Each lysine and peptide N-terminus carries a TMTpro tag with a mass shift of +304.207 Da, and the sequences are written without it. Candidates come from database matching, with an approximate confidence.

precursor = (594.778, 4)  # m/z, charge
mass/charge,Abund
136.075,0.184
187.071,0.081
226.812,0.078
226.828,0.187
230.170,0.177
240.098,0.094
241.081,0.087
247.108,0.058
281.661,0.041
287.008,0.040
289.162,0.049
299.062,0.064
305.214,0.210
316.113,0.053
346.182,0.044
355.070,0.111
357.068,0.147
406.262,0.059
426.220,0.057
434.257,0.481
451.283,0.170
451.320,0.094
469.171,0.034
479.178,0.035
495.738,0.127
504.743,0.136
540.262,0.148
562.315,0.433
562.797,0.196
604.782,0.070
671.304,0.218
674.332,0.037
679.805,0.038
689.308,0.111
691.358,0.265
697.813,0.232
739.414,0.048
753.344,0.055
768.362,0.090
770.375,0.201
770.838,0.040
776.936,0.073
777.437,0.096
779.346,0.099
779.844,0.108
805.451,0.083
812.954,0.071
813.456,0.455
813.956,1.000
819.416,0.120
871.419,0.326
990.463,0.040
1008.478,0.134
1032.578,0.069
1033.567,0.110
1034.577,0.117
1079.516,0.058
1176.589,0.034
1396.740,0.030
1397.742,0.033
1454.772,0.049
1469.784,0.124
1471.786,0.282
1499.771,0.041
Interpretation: EQEQYGEEAHTVMNHNR, high, 99%
Elemental formula: C92[13C]7H151N29[15N]2O35S | Calculated mass: 2375.0885 Da | Matched intensity: 47% | Bond coverage: 14 of 16 | Taxon: Bdellovibrio bacteriovorus | Order taken from the database: G6-E7, N16-R17
Ion assignments: Y immonium 136.08 | GE internal 187.07 | y2 289.16 | whole tag 305.21 | GEE internal 316.11 | a1 406.26 | y3 426.22 | b1 434.26 | YGEE internal 479.18 | y8-H2O²⁺ 495.74 | y8²⁺ 504.74 | y4 540.26 | b2 562.32 | y10²⁺ 604.78 | y5 671.30 | b3-NH3 674.33 | b3 691.36 | y12²⁺ 697.81 | b10²⁺ 753.34 | y6 770.38 | y13-NH3²⁺ 770.84 | y13²⁺ 779.35 | y13²⁺ isotope 779.84 | b4 819.42 | y7 871.42 | y8-H2O 990.46 | y8 1008.48 | y9 1079.52

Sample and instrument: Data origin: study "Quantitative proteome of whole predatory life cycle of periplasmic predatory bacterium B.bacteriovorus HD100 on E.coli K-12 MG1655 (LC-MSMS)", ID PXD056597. Organism of origin: Bdellovibrio bacteriovorus HD100. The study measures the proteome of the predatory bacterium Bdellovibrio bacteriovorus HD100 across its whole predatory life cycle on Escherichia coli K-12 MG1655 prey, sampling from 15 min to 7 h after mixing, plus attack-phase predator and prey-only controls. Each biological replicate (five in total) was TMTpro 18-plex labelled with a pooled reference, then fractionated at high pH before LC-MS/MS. Experimental condition: strain: HD100 and K-12 MG1655; material: cell pellet; genotype: wild type; medium: Ca/HEPES buffer. The digestion used trypsin. Instrument | Orbitrap Fusion Lumos.